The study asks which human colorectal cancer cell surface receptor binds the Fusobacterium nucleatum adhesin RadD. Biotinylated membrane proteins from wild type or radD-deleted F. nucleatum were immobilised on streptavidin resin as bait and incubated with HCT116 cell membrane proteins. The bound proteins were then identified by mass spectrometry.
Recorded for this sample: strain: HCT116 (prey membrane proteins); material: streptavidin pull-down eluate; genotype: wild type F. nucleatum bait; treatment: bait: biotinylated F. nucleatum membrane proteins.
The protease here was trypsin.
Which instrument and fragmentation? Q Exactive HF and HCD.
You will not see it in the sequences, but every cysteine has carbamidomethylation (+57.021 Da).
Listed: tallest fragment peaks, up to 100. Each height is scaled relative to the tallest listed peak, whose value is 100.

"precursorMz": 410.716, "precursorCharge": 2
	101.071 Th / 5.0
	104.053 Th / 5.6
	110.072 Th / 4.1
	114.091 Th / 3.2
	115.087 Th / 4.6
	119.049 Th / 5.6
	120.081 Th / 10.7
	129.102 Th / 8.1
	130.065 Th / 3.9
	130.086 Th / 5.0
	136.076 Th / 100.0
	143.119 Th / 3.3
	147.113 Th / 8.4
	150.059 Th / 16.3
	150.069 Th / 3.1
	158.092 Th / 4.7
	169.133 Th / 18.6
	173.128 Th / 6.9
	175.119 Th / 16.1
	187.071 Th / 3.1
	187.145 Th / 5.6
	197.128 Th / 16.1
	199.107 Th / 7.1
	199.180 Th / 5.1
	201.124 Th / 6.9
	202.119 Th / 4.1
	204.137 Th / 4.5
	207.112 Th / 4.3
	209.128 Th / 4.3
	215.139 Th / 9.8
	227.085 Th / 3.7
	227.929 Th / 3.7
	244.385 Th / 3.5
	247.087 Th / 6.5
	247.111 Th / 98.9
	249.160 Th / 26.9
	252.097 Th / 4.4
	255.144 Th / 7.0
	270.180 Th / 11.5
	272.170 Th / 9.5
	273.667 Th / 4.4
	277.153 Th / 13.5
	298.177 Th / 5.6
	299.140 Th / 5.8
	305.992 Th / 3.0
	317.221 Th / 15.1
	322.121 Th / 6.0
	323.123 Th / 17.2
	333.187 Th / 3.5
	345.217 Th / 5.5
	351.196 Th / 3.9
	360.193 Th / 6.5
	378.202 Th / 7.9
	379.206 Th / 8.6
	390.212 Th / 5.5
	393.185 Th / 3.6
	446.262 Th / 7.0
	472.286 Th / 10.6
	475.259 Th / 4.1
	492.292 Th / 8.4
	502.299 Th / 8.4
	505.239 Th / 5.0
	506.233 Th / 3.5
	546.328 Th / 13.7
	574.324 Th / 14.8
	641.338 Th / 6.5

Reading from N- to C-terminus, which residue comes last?
It is lysine (K).

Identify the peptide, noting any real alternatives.
VM(+15.99)QELGK
Probability correct: 98%
Lower-ranked matches: none

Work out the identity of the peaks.
101.071 Q immonium, 104.053 M immonium, 129.102 y1-H2O, 130.086 y1-NH3, 147.113 y1, 204.137 y2, 247.111 b2, 317.221 y3, 446.262 y4, 574.324 y5

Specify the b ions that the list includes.
b2.

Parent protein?
Ferry endosomal RAB5 effector complex subunit 3 (FERRY3, Q9NQ89), residues 177 to 183.

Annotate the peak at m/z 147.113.
Ion y1 is the peak at m/z 147.113: the last residue (K), charge 1+.